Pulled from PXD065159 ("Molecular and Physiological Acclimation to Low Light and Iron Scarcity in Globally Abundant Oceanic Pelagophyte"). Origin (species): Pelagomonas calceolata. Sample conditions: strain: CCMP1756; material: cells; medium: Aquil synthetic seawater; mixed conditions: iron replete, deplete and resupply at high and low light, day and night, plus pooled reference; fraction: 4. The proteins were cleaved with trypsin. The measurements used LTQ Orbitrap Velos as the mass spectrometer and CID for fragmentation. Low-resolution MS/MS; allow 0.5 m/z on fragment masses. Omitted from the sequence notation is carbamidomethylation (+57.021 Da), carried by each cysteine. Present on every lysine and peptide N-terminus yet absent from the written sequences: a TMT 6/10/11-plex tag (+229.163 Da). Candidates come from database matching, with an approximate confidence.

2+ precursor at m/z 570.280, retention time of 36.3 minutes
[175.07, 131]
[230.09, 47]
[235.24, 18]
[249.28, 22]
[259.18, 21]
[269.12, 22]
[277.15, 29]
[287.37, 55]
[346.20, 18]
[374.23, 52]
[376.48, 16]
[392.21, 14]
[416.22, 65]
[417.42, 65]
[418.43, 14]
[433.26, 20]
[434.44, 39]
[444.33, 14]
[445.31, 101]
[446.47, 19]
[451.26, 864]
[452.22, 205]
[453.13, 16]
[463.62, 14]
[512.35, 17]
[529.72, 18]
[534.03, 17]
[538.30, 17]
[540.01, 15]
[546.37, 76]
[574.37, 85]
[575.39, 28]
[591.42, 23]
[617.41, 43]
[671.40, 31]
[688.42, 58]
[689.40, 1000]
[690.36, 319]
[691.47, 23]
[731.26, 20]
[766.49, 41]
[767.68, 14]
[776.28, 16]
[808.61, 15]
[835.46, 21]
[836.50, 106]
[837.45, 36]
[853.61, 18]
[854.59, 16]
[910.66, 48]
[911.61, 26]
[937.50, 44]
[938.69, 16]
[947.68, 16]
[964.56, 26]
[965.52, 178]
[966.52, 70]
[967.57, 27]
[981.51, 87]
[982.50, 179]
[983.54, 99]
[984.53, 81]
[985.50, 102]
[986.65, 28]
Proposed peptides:
#1 GSAEDFER [near certain, 99%]
Modifications: only the fixed ones
Annotation: 175.07 (y1), 451.26 (y3), 766.49 (y6), 287.37 (b1), 374.23 (b2), 445.31 (b3), 574.37 (b4), 689.40 (b5), 836.50 (b6), 965.52 (b7), 433.26 (y3-H2O), 835.46 (y7-H2O), 671.40 (b5-H2O), 259.18 (a1), 417.42 (a3), 546.37 (a4), 937.50 (a7), 446.47 (b3 M+1), 452.22 (y3 M+1), 575.39 (b4 M+1), 690.36 (b5 M+1), 767.68 (y6 M+1), 837.45 (b6 M+1), 966.52 (b7 M+1)